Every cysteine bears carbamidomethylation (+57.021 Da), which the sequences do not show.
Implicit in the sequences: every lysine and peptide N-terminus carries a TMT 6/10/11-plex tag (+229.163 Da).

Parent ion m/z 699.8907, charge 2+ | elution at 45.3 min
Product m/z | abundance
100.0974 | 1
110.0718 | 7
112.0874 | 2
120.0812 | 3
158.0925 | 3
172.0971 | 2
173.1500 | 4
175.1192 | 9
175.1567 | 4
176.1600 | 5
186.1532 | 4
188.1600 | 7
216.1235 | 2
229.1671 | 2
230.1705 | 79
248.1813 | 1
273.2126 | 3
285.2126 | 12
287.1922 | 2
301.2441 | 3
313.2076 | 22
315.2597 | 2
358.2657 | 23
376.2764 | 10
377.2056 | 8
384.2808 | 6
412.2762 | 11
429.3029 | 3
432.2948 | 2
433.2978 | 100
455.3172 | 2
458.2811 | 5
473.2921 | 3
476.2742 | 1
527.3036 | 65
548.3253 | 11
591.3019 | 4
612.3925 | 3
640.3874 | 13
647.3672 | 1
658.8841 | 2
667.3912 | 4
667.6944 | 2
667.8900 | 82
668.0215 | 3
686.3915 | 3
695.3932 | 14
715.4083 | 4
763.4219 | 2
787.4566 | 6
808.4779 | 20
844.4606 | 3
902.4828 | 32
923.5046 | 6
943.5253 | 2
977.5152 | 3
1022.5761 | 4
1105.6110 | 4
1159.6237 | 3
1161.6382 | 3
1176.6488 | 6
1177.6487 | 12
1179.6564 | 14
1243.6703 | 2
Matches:
#1 M[+15.9949]VDIFDGK (99%)
PTMs: oxidation on M1
Elemental formula: C57[13C]8H105N11[15N]2O18S
Theoretical neutral mass: 1397.7630 Da
Error: +2.7 ppm
Share of listed intensity explained: 72%
Bonds covered: 7 of 7
Protein match: ATP-binding cassette sub-family C member 9 (Abcc9, P70170)
Ions assigned: y1 = 376.2764, y2 = 433.2978, y3 = 548.3253, y4 = 695.3932, y5 = 808.4779, y6 = 923.5046, y7 = 1022.5761, b1 = 377.2056, b2 = 476.2742, b3 = 591.3019, y1-H2O = 358.2657, b2-CH4SO = 412.2762, b3-CH4SO = 527.3036, b4-CH4SO = 640.3874, b5-CH4SO = 787.4566, b6-CH4SO = 902.4828, precursor-CH4SO^2 = 667.8900, imm. F = 120.0812, cleaved tag = 230.1705

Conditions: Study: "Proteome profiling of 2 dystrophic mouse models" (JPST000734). The specimen is from Mus musculus. Recorded for this sample: strain: C57BL/6 background; material: tibialis anterior muscle; health: mixed: healthy and Duchenne muscular dystrophy models; time: 80 weeks of age; multiplexed genotypes: wild type, mdx, mdx52 (3 mice each); fraction: IEF fraction 32. Enzymatic digestion was performed using trypsin. The spectra come from Q Exactive, and fragmentation was by HCD.